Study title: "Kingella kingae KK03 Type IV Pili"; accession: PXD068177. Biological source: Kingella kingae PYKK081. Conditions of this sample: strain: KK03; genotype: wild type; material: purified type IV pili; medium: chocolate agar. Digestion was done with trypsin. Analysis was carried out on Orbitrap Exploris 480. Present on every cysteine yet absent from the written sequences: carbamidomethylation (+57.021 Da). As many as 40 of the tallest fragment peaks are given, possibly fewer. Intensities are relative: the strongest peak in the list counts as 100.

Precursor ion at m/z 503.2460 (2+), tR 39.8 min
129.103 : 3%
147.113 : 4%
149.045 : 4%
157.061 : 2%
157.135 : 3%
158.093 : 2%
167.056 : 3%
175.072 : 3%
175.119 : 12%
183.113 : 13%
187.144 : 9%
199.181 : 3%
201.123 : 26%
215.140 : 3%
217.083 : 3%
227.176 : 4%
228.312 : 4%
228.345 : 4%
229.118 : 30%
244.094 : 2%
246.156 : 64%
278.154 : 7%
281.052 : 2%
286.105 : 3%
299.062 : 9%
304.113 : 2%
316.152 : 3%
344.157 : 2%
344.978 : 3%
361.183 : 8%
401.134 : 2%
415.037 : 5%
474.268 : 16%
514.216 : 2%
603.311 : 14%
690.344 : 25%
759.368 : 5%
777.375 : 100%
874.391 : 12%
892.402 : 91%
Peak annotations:
mz,ion
175.119,y1+ +R
246.156,y2+ +A
361.183,y3+ +D
474.268,y4+ +L
603.311,y5+ +E
690.344,y6+ +S
777.375,y7+ +S
892.402,y8+ +D
229.118,b2+ +ID
316.152,b3+ +S
158.093,y1-NH3+
344.157,y3-NH3+
759.368,y7-H2O+
874.391,y8-H2O+
514.216,b5-H2O+
201.123,a2+
157.061,internal SS-H2O
175.072,internal SS
217.083,internal SE
286.105,internal SSE-H2O
304.113,internal SSE
Sequence: IDSSELDAR
Posterior probability: 99%
Molecular formula: C40H68N12O18
Precursor mass error: -0.0 ppm
Share of listed intensity explained: 83%
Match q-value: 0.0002
From protein: peptidylprolyl isomerase (cbf2, A0AAX2J2Y4)
Taxon: Kingella kingae
Order taken from the database: none